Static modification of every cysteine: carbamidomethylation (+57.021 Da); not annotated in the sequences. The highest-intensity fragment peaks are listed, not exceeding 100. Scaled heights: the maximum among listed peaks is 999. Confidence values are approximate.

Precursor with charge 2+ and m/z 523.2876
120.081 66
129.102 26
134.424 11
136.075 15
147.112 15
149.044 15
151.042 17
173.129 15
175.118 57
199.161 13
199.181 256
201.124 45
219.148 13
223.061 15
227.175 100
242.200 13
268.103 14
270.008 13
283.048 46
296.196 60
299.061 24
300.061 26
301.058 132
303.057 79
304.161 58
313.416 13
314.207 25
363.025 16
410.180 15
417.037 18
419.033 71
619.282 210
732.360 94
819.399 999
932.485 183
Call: ILSIWEER (0.99)
PTMs: none; Elemental formula: C48H76N12O14; Theoretical neutral mass: 1044.5604 Da; Precursor mass error: +0.2 ppm; Explained intensity: 72%; Bonds covered: 6 of 7; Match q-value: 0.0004
Explained peaks: internal-LS-CO = 173.129 | y1 = 175.118 | a2 = 199.181 | internal-LS = 201.124 | b2 = 227.175 | b3-H2O = 296.196 | y2 = 304.161 | b3 = 314.207 | y4 = 619.282 | y6 = 819.399 | y7 = 932.485

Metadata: Species in the dataset: Spodoptera frugiperda and Trichoplusia ni. Sample details: strain: High Five; material: cells; extract: tryptic peptides, high pH reversed-phase prefractionated; method: MaxQuant Andromeda peak list, HCD FTMS. The sample was digested using trypsin. The software merged each recognised isotope cluster into one peak at charge 1.